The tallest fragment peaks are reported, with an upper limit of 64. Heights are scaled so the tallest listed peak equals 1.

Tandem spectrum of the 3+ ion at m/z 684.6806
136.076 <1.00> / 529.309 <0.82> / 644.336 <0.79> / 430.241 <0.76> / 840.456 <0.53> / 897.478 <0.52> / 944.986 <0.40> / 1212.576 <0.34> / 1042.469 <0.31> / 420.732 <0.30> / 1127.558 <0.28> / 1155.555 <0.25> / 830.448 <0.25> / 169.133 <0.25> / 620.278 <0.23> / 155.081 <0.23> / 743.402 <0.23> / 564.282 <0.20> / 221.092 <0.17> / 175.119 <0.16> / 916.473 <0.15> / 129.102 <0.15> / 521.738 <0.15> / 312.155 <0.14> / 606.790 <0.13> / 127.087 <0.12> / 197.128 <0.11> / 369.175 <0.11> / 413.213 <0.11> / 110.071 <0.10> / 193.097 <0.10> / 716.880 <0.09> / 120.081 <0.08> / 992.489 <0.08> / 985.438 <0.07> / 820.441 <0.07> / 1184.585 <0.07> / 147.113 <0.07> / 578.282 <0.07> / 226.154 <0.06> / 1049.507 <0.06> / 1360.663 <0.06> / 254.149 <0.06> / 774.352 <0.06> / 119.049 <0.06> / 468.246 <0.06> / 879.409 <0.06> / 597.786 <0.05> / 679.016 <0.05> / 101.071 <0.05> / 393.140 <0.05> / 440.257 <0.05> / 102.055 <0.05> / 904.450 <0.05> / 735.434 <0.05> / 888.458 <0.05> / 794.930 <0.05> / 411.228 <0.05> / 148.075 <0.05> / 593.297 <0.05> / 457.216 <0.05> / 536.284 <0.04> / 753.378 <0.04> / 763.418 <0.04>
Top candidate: YGGDARPGPGGGLGPVDVPSAR - 0.99
PTMs: none
Chemical formula: C88H138N28O29
Monoisotopic mass: 2051.0185 Da
Matched intensity: 84%
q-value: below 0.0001
Species: Mus musculus
Observed mass: 2051.020 Da
Peak labels: 127.087 (PG-CO internal), 136.076 (Imm-Y), 155.081 (PG internal), 169.133 (PV-CO internal), 175.119 (y1), 193.097 (a2), 197.128 (PV internal), 221.092 (b2), 254.149 (GPV internal), 312.155 (PVD internal), 369.175 (GPVD internal), 393.140 (b4), 413.213 (y4-NH3), 420.732 (y8++), 430.241 (y4), 521.738 (b12++), 529.309 (y5), 578.282 (b13++), 597.786 (b14-H2O++), 606.790 (b14++), 620.278 (b6), 644.336 (y6), 716.880 (y16++), 743.402 (y7), 774.352 (b8), 794.930 (y17++), 830.448 (y18++), 840.456 (y8), 897.478 (y9), 916.473 (y20++), 944.986 (y21++), 1042.469 (b12), 1127.558 (a13), 1155.555 (b13), 1184.585 (a14), 1212.576 (b14)

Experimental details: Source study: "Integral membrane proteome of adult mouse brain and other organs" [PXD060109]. Organism of origin: Mus musculus. Protease used: trypsin.